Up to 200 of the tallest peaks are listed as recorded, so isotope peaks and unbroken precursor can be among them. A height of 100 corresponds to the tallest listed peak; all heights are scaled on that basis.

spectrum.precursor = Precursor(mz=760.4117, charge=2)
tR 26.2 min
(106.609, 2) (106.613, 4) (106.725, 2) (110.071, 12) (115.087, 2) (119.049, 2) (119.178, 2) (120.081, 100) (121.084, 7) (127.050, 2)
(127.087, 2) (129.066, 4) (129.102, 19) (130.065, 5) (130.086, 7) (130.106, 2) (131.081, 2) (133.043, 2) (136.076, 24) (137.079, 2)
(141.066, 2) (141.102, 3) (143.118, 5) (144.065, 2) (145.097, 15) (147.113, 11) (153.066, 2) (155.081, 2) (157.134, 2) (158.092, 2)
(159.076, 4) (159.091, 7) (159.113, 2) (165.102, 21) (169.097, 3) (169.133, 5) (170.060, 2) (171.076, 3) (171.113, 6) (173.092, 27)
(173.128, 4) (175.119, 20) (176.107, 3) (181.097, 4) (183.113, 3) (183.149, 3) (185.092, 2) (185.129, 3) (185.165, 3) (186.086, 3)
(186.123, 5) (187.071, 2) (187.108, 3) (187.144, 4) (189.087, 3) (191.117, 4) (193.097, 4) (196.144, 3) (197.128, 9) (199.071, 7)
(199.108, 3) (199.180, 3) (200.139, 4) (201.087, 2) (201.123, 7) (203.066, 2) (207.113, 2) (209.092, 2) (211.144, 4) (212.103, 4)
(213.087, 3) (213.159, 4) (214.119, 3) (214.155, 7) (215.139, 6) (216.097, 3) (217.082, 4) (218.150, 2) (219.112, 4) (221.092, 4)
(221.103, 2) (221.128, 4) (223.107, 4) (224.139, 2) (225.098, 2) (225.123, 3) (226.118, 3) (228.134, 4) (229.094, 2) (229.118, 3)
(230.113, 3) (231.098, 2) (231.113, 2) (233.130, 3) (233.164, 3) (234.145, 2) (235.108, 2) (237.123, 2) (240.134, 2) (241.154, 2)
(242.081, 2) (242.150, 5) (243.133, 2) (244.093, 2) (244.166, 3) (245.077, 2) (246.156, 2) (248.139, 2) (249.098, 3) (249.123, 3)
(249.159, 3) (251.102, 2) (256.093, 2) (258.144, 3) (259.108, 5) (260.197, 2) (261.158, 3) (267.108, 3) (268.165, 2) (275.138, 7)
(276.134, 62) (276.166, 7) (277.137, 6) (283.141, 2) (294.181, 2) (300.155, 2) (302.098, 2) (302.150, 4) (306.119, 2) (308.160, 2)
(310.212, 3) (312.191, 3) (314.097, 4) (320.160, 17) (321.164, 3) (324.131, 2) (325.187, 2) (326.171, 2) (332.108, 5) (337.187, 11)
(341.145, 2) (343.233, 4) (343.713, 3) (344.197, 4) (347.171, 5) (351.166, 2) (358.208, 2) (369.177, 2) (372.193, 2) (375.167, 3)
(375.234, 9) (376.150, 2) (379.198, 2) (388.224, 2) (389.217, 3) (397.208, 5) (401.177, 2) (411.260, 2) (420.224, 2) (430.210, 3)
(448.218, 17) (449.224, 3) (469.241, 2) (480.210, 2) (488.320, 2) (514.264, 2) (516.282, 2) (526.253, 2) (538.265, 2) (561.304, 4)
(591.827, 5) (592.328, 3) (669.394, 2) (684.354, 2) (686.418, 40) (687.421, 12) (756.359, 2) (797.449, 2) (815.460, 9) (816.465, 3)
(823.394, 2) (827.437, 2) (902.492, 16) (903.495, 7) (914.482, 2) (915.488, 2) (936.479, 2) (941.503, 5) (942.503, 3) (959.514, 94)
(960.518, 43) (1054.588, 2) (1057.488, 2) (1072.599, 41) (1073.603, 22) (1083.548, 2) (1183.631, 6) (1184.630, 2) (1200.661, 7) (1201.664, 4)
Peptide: TAFQIGSEPTIVTR (near certain, 99%)
Modified residues: none | Mass error: +3.1 ppm | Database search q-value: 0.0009 | Neutral mass: 1518.809 Da | Order not shown by the fragments: T1-A2, P9-T10
Annotated peaks:
mz,ion
120.081,imm. F
121.084,imm. F M+1
143.118,int(IG-CO)
145.097,a2
155.081,b2-H2O
158.092,y1-NH3
171.113,int(IG)
173.092,b2
173.128,int(VT-CO)
175.119,y1
181.097,int(PT-H2O)
183.113,int(VT-H2O)
185.165,int(IV-CO)
187.144,int(TI-CO)
189.087,int(SE-CO)
191.117,int(AF-CO)
197.128,int(TI-H2O)
199.071,int(SE-H2O)
199.108,int(PT)
201.123,int(VT)
213.159,int(IV)
214.155,int(QI-CO)
215.139,int(TI)
217.082,int(SE)
219.112,int(AF)
240.134,int(IGS-H2O)
242.150,int(QI)
248.139,int(FQ-CO)
258.144,int(IGS)
276.134,int(FQ)
276.166,y2
277.137,int(FQ) M+1
294.181,int(PTI-H2O)
302.150,b3-H2O
312.191,int(PTI)
320.160,b3
321.164,b3 M+1
347.171,int(AFQ)
358.208,y3-NH3
375.234,y3
389.217,int(FQI)
411.260,int(PTIV)
420.224,a4
430.210,b4-H2O
448.218,b4
449.224,b4 M+1
488.320,y4
561.304,b5
591.827,y11-H2O(2+)
592.328,y11-H2O(2+) M+1
669.394,y6-NH3
686.418,y6
687.421,y6 M+1
797.449,y7-H2O
815.460,y7
816.465,y7 M+1
902.492,y8
903.495,y8 M+1
941.503,y9-H2O
942.503,y9-H2O M+1
959.514,y9
960.518,y9 M+1
1054.588,y10-H2O
1072.599,y10
1073.603,y10 M+1
1183.631,y11-NH3
1184.630,y11-NH3 M+1
1200.661,y11
1201.664,y11 M+1

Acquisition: The peptides come from proteins digested with trypsin. Instrument = Q Exactive; fragmentation = HCD.